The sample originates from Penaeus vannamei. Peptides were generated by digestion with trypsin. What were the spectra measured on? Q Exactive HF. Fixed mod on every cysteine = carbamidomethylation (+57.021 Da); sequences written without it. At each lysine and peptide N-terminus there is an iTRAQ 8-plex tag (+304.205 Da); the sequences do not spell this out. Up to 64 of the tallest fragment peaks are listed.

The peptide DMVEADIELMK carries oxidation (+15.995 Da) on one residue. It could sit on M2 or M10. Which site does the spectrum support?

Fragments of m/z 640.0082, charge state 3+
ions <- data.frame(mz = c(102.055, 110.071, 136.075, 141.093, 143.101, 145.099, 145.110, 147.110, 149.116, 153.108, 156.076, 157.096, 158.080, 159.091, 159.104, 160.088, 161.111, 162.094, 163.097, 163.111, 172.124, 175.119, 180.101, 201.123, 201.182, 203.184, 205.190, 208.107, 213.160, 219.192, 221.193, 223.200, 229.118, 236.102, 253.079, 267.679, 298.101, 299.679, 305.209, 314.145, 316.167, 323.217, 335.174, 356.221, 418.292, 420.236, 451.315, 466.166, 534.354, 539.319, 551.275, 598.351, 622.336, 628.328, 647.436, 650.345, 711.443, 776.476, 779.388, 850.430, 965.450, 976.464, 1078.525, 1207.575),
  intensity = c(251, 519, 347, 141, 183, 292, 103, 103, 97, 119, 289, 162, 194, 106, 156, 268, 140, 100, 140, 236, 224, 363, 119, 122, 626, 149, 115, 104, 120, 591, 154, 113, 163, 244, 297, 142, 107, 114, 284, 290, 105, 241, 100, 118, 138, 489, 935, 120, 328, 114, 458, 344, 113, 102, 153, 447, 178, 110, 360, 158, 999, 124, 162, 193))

The signal assigned to b2 at 551.275, b3 at 650.345 and b6 at 965.450 is compatible with M10 and not with M2. The modification is on M10: DMVEADIELM(+15.99)K.

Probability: 99%
Fragment matches: 102.06 is imm. E, 267.68 is y2-CH4SO 2+, 299.68 is y2 2+, 305.21 is cleaved tag, 356.22 is y3 2+, 420.24 is b1, 451.32 is y1, 534.35 is y2-CH4SO, 551.28 is b2, 598.35 is y2, 647.44 is y3-CH4SO, 650.35 is b3, 776.48 is y4-CH4SO, 779.39 is b4, 850.43 is b5, 965.45 is b6, 1078.53 is b7, 1207.58 is b8